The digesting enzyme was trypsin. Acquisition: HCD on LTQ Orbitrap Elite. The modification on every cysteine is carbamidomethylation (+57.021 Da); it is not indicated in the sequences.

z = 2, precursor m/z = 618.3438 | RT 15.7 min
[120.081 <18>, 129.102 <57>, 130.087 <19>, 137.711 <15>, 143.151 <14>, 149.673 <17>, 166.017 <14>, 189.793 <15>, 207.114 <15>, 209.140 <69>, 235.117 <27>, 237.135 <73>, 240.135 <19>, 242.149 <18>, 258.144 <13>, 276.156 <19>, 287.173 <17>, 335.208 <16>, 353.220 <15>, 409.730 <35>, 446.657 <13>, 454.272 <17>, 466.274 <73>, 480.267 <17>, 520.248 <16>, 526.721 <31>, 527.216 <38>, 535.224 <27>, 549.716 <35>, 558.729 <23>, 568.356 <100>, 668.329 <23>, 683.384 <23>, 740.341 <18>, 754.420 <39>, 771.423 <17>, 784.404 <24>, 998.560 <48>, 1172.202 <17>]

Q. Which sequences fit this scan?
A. (pyro)-QKLEADPARPK
Confidence: confident
Alternatives: none

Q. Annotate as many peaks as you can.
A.
- 568.356: y5
- 129.102: y1-H2O
- 754.420: y7
- 668.329: b6
- 683.384: y6
- 240.135: b2
- 130.087: y1-NH3
- 454.272: y4-NH3
- 335.208: b3-H2O
- 353.220: b3

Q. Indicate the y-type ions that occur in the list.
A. y5, y6 and y7.